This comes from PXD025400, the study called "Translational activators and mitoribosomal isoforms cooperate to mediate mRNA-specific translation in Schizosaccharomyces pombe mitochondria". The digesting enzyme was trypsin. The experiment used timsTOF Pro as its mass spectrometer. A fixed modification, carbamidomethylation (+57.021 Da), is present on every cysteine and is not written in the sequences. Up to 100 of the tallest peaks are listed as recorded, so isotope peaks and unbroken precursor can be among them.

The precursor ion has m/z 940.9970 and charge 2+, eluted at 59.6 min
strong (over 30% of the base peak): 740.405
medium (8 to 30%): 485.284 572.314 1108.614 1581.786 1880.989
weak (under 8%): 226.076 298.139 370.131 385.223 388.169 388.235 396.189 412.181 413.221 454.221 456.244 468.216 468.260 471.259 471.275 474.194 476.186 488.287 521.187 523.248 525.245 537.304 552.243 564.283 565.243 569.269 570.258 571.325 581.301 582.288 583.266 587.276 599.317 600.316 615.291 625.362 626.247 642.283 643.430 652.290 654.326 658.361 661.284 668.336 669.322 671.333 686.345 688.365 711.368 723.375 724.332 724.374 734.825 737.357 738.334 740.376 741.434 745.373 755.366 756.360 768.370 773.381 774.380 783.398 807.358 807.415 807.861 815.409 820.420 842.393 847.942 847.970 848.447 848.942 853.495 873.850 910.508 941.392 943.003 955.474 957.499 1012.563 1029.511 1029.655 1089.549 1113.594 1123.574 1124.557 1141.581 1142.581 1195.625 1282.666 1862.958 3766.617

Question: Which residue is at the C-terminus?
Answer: R = arginine.

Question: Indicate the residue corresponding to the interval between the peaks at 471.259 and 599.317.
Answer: They sit 128.058 apart, and that matches glutamine (Q) (residue mass 128.059).

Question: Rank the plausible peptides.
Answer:
1) SVIGNQSSPTGIPASPNVR (very high, 99%)

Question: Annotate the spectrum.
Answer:
740.405 y7+
1880.989 parent+
1108.614 y11+
485.284 y4+
1581.786 y16+
572.314 y5+
686.345 b7+
1141.581 b12+
910.508 y9+
773.381 b8+
1124.557 b12-NH3+
599.317 b6+
848.447 y17++ isotope
756.360 b8-NH3+
582.288 b6-NH3+
848.942 y17++ 2nd isotope
1282.666 y13+
755.366 b8-H2O+
581.301 b6-H2O+
853.495 y8+
1142.581 b12+ isotope
1195.625 y12+
847.942 y17++
669.322 b7-NH3+
1123.574 b12-H2O+
723.375 y7-NH3+
454.221 b5-NH3+
668.336 b7-H2O+
468.260 y4-NH3+
471.259 b5+
1113.594 a12+
537.304 internal-PTGIPA
388.235 y3+

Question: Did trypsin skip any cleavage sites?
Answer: The peptide contains none.

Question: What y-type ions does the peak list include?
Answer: y3, y4, y5, y7, y8, y9, y11, y12, y13, y16 and y17.

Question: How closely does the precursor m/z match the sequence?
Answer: The deviation from the calculated m/z of 940.9949 is +2.3 ppm.

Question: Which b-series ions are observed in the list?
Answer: b5, b6, b7, b8 and b12.